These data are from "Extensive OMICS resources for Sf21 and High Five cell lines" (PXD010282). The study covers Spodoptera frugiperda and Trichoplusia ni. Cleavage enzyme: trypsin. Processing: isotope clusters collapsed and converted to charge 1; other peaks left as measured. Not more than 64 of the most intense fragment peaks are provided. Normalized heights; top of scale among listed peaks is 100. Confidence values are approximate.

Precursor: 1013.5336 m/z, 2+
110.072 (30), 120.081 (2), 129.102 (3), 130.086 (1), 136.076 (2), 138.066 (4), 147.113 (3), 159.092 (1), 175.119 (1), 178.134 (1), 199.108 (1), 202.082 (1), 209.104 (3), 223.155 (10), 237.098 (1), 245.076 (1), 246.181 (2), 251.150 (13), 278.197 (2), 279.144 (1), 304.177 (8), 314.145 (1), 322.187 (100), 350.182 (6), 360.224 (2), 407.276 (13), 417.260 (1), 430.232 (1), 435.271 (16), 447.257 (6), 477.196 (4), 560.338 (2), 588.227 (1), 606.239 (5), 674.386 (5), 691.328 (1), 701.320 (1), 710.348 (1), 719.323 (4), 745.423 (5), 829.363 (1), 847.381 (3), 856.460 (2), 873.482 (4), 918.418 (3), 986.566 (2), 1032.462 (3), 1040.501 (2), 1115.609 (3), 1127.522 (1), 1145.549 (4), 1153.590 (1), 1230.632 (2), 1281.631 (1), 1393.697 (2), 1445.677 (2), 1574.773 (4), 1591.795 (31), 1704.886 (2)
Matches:
1) LAHLPTYDEIQANISNVK | 99%
Modifications: none
Elemental formula: C90H144N24O29
Backbone bonds with an ion: 14 of 17
Precursor neutral mass: 2025.053 Da
Residues whose order the peaks leave open: L1-H3, P5-T6
Ion assignments:
  147.113 y1
  246.181 y2
  360.224 y3
  447.257 y4
  560.338 y5
  674.386 y6
  745.423 y7
  873.482 y8
  986.566 y9
  1115.609 y10
  1230.632 y11
  1393.697 y12
  1591.795 y14
  1704.886 y15
  322.187 b3
  435.271 b4
  1040.501 b9
  1153.590 b10
  129.102 y1-18
  130.086 y1-17
  430.232 y4-17
  856.460 y8-17
  1574.773 y14-17
  304.177 b3-18
  417.260 b4-18
  407.276 a4
  199.108 internal PT
  202.082 internal SN
  209.104 internal AH
  223.155 internal HL-28
  245.076 internal DE
  251.150 internal HL
  314.145 internal QAN
  477.196 internal PTYD
  606.239 internal PTYDE
  719.323 internal PTYDEI
  110.072 immonium H
  136.076 immonium Y